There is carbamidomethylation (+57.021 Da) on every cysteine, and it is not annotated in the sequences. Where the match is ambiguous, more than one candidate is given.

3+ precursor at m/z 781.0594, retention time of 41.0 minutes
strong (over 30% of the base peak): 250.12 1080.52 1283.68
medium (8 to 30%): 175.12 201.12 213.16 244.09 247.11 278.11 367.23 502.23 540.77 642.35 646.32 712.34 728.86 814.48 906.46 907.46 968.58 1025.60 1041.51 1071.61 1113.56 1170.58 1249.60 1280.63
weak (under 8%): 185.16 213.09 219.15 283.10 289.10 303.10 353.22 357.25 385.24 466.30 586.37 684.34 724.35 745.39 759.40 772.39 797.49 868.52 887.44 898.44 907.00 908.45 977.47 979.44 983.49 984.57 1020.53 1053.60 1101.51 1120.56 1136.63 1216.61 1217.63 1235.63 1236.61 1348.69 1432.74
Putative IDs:
#1 LGLTM[Oxidation]QYPEGYLEALAN[Deamidated]RER (40%)
#2 LGLTM[Oxidation]QYPEGYLEALANRER via the M+1 peak (10%)
A deamidated peptide is hard to tell from a heavier isotope of the unmodified one.
Precursor neutral mass: 2340.156 Da
Marked peaks under the best match: 175.12 (y1) | 357.25 (a4) | 367.23 (b4-H2O) | 385.24 (b4) | 646.32 (y5) | 724.35 (y18+++) | 759.40 (y6) | 1217.63 (y10-H2O) | 1235.63 (y10)

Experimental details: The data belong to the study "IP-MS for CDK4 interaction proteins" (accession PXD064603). Organism(s): Homo sapiens. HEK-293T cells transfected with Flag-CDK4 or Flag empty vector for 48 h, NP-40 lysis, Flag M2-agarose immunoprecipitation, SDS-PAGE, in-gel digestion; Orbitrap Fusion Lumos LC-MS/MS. Sample conditions: strain: HEK-293T; material: cells; genotype: Flag-CDK4 overexpression; treatment: anti-Flag immunoprecipitation; time: 48 h after transfection; extract: Flag M2-agarose pull-down, SDS-PAGE. The peptides come from proteins digested with trypsin. The fragmentation method was HCD, and the measurements were made on Orbitrap Fusion Lumos.